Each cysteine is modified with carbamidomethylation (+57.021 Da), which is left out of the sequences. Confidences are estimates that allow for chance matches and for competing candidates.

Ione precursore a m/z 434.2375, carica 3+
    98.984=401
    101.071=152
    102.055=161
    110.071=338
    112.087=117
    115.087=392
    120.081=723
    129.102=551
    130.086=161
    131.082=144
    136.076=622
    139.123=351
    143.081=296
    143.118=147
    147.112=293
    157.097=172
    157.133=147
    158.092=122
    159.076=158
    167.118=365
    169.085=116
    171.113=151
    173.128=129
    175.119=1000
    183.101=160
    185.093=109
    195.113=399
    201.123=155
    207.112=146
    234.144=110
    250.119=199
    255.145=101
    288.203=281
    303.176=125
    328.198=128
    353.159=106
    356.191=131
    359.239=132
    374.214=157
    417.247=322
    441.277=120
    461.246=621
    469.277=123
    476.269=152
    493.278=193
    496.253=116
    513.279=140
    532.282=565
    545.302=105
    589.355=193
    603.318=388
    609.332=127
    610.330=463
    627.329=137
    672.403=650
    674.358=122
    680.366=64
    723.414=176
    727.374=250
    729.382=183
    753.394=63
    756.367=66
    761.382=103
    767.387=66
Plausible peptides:
1. LGAGGLASAAASAQR - very strong
Precursor mass error: +0.9 ppm; Explained intensity: 29%; Bonds covered: 11 of 14; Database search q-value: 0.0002; Species: Mus musculus
Annotated peaks:
m/z 101.071: immonium Q
m/z 112.087: immonium R-NH3
m/z 143.118: a2
m/z 158.092: y1-NH3
m/z 171.113: b2
m/z 175.119: y1
m/z 303.176: y2
m/z 328.198: a5
m/z 356.191: b5
m/z 374.214: y3
m/z 461.246: y4
m/z 469.277: b6
m/z 532.282: y5
m/z 603.318: y6
m/z 609.332: b8-H2O
m/z 674.358: y7
m/z 680.366: b9-H2O
m/z 761.382: y8

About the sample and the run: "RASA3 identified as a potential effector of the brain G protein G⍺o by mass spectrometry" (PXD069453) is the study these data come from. Origin (species): Mus musculus. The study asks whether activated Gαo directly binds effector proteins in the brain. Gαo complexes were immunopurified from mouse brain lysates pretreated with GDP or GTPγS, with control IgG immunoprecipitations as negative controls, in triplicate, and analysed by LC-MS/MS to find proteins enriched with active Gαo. Sample details: material: whole brain lysate immunoprecipitate; treatment: anti-Gαo IP, GTPγS; dose: 100 µM nucleotide; extract: gel plug in-gel tryptic digest. Peptides were produced with trypsin as the protease. Acquisition instrument: Q Exactive Plus.